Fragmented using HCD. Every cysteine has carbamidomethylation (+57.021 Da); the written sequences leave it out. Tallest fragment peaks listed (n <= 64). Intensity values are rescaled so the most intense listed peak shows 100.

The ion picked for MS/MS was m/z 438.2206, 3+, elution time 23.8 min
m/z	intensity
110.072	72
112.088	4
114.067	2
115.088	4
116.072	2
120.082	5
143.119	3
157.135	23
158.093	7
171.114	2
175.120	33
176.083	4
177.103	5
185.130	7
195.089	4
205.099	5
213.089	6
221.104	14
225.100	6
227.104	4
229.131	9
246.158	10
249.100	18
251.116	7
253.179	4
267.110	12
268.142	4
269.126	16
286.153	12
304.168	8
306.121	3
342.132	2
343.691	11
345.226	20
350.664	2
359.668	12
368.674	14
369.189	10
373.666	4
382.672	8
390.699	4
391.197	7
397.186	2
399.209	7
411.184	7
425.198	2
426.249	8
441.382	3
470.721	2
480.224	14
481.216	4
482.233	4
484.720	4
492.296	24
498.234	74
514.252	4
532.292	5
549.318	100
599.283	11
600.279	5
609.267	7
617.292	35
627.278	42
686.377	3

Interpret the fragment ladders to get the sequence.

The 3+ precursor ion, m/z 438.2206, has neutral mass 1311.640 Da.

y ladder as read from the C-terminus, with water plus a proton (19.018) as the base:
y1 175.120: +156.102 = R
y2 246.158: +71.038 = A
y3 345.226: +99.068 = V
y4 492.296: +147.070 = F
y5 549.318: +57.022 = G
y6 686.377: +137.059 = H
Delta (MH+ - last y): 626.27 = a gap, not read here

From the N-terminus, the b series, with one proton (1.007) as its origin:
b2 286.153: +285.146 = perhaps E + R, or V + W (order unknown)
b4 498.234: +212.081 = perhaps D + P (order unknown)
b5 627.278: +129.044 = E

Result: <gap 285.146><gap 212.081>EHGFVAR, incomplete where a mass is shown.

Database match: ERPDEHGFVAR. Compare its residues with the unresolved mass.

285.146: ER, 285.144 by calculation
212.081: PD, 212.080 by calculation
Peptide mass: 1311.632 Da (calculated).

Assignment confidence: 99%
Assignments:
imm(H): 110.072
imm(R-NH3): 112.088
imm(F): 120.082
VA-CO internal: 143.119
y1-NH3: 158.093
VA internal: 171.114
y1: 175.120
GF-CO internal: 177.103
HG internal: 195.089
GF internal: 205.099
PD internal: 213.089
y2-NH3: 229.131
y2: 246.158
EH-H2O internal: 249.100
EH internal: 267.110
b2-H2O: 268.142
b2-NH3: 269.126
b2: 286.153
GFV internal: 304.168
PDE internal: 342.132
y6 2+: 343.691
y3: 345.226
RPD internal: 369.189
b6-H2O 2+: 373.666
b6 2+: 382.672
y7-H2O 2+: 399.209
b7 2+: 411.184
b4-H2O: 480.224
b8 2+: 484.720
y4: 492.296
b4: 498.234
y9 2+: 514.252
y5-NH3: 532.292
y5: 549.318
a5: 599.283
b5-H2O: 609.267
b5: 627.278
y6: 686.377